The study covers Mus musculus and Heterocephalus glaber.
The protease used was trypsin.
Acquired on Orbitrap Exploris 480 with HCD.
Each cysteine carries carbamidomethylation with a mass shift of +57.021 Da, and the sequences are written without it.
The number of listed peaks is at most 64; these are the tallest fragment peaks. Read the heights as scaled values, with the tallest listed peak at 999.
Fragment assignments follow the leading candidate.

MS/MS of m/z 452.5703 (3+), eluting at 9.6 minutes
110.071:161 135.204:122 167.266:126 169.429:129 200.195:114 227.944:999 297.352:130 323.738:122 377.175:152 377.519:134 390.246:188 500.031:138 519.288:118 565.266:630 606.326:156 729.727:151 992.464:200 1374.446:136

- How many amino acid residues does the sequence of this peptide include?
  11 residues in total.

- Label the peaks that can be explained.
  390.246  y(3) +SRK
519.288  y(4) +E
606.326  y(5) +S
992.464  y(8) +EQE
565.266  y(9)++ +H
110.071  imm(H)

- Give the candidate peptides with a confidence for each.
  LLHEQESESRK (firm, 99%)

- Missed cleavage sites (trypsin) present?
  1 missed: after R10.

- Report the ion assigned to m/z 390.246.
  That peak, m/z 390.246, is y(3): the last 3 residues (SRK), charge 1+.